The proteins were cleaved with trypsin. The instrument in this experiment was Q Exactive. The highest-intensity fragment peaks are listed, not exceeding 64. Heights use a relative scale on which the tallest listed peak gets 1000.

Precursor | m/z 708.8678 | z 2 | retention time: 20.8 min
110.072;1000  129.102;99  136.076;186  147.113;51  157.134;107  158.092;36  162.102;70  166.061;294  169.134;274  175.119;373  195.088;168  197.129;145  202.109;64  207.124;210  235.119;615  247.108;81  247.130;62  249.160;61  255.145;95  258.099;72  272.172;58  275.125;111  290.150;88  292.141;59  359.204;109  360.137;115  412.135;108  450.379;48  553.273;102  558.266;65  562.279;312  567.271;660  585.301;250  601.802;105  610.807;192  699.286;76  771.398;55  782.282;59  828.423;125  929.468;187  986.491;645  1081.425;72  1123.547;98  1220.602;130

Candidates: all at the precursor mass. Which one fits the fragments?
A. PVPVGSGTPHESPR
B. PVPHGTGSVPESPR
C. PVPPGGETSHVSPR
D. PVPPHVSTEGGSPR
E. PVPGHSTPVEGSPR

The answer is B, PVPHGTGSVPESPR.

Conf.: 99%
Peak labels:
175.12,y1
272.17,y2
359.20,y3
585.30,y5
771.40,y7
828.42,y8
986.49,y10
1123.55,y11
562.28,y11++
1220.60,y12
610.81,y12++
197.13,b2
158.09,y1-NH3
255.15,y2-NH3
553.27,y11-H2O++
601.80,y12-H2O++
169.13,a2
195.09,int(HG)
207.12,int(PH-CO)
235.12,int(PH)
292.14,int(PHG)
110.07,imm. H